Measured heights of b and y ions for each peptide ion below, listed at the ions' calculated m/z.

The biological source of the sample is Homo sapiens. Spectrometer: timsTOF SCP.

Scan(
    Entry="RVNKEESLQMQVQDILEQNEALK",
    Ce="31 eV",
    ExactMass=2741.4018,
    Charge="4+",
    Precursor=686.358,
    masses=[422.220,460.277,472.756,529.298,542.791,574.320,608.311,672.340,702.378,721.875,756.400,831.421,843.417,843.432,899.959,944.505,1021.023,1215.615,1242.113],
    heights=[5,76,72,62,61,73,44,52,15,55,55,70,100,57,73,47,44,25,33],
    label=["b7++","y4","y8++","y9++","b9++","y5","b10++","b11++","y6","b12++","b6","y7","b14++","b7","b15++","y8","b17++","b10","b21++"]
)

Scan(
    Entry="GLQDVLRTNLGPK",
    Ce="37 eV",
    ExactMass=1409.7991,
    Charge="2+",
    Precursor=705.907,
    masses=[244.166,301.187,414.198,414.271,626.351,629.362,785.463,883.500,1110.627,1112.642,1167.648],
    heights=[95,100,90,58,62,50,47,54,65,47,67],
    label=["y2","y3","b4","y4","b6","y6","y7","b8","b10","y10","b11"]
)

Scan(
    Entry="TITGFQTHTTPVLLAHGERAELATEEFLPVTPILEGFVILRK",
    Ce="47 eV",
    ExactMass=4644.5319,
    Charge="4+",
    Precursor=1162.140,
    masses=[520.277,642.906,648.335,791.490,832.540,848.032],
    heights=[65,99,65,94,47,100],
    label=["b5","y11++","b6","y14++","y7","y15++"]
)

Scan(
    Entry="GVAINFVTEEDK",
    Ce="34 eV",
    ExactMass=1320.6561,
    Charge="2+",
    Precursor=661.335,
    masses=[228.134,262.140,341.218,391.182,455.261,520.225,602.330,621.273,720.341,867.409,981.452,1094.536,1165.573],
    heights=[35,59,62,50,39,63,28,37,74,47,100,33,22],
    label=["b3","y2","b4","y3","b5","y4","b6","y5","y6","y7","y8","y9","y10"]
)

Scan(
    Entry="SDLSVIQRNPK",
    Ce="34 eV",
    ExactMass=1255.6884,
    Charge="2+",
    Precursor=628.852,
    masses=[203.066,244.166,316.150,403.182,502.251,514.310,615.335,642.368,755.452,854.521,899.495,941.553,1013.537],
    heights=[49,84,47,65,77,67,53,100,83,76,39,56,41],
    label=["b2","y2","b3","b4","b5","y4","b6","y5","y6","y7","b8","y8","b9"]
)

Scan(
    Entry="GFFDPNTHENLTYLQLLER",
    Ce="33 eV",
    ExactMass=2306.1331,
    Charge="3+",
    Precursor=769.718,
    masses=[329.698,352.166,417.246,467.193,467.771,530.330,564.245,574.837,580.244,636.786,658.388,687.310,771.472,815.433,872.455,889.413,920.981,934.536,945.955,978.495,1035.583,1052.029,1272.564],
    heights=[97,72,66,60,59,55,51,81,100,52,66,89,61,62,61,76,62,41,45,64,6,41,68],
    label=["y5++","b3","y3","b4","y7++","y4","b5","y9++","b10++","b11++","y5","b12++","y6","y13++","y14++","b15++","y15++","y7","b16++","y16++","y8","y17++","b11"]
)

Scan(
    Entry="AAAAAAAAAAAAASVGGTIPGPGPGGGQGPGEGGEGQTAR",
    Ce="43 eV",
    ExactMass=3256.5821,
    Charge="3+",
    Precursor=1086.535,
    masses=[285.156,356.193,427.230,498.267,569.304,640.341,711.378,782.416,833.382,924.490,961.433,1017.485,1058.486,1203.076,1451.706,1511.683],
    heights=[85,30,72,100,44,52,38,50,53,28,84,64,48,79,32,29],
    label=["b4","b5","b6","b7","b8","b9","b10","b11","y19++","b13","y10","y23++","y11","y28++","y35++","y17"]
)

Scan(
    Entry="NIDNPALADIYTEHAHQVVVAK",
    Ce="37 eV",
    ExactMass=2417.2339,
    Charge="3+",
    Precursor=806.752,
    masses=[228.134,343.161,457.204,554.257,691.365,780.473,805.420,840.939,888.421,897.481,932.999,981.526,988.569,1038.547,1096.061,1218.659],
    heights=[45,23,37,48,34,24,32,100,39,23,34,53,33,40,34,12],
    label=["b2","b3","b4","b5","y12++","y7","y14++","y15++","b16++","y16++","y17++","y18++","y9","y19++","y20++","y11"]
)

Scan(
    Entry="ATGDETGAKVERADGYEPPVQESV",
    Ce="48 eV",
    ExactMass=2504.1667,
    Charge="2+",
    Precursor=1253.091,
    masses=[345.140,632.252,703.289,755.393,1104.521,1401.661],
    heights=[14,70,14,100,42,88],
    label=["b4","b7","b8","y7","y10","b14"]
)

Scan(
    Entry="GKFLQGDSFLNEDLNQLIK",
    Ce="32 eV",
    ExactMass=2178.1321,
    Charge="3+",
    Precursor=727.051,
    masses=[574.335,615.382,631.356,728.466,839.907,843.493,972.536],
    heights=[93,60,8,56,89,49,100],
    label=["b5","y5","b6","y6","b15++","y7","y8"]
)

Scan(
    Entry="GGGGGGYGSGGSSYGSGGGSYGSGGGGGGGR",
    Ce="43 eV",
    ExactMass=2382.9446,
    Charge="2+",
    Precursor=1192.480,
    masses=[460.226,506.199,517.248,574.269,661.301,707.274,718.323,764.296,851.328,881.386,938.360,968.418,1025.439,1082.461,1101.423,1139.482,1158.445,1533.631],
    heights=[94,100,62,58,74,62,51,37,48,51,54,52,33,39,74,87,42,21],
    label=["y6","b7","y7","y8","y9","b10","y10","b11","b12","y11","b13","y12","y13","y14","b14","y15","b15","y19"]
)

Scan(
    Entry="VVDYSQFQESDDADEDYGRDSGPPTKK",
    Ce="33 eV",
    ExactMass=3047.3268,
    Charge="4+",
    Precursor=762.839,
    masses=[314.171,314.195,477.234,521.786,660.831,692.325,714.414,782.866,818.384,839.393,875.898,933.411,967.452,976.927,1041.448,1096.495,1105.478,1205.627,1243.041,1286.557,1298.554],
    heights=[74,19,100,5,49,60,44,53,64,58,89,55,30,51,50,28,59,31,40,41,10],
    label=["b3","y6++","b4","y10++","y12++","b6","y7","y14++","y15++","b7","y16++","y17++","b8","y18++","y19++","b9","y20++","y11","y22++","y23++","b11"]
)

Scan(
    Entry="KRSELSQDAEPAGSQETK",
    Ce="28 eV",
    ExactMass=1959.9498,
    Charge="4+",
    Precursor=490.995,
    masses=[351.201,377.203,409.206,415.230,472.743,501.278,505.262,508.262,572.783,592.294,614.362,649.315,720.352,817.405,944.480,1015.517],
    heights=[73,29,100,46,94,45,39,80,56,24,54,52,18,69,40,19],
    label=["b6++","y3","y8++","b7++","b8++","b4","y4","b9++","b10++","y5","b5","y6","y7","y8","b8","b9"]
)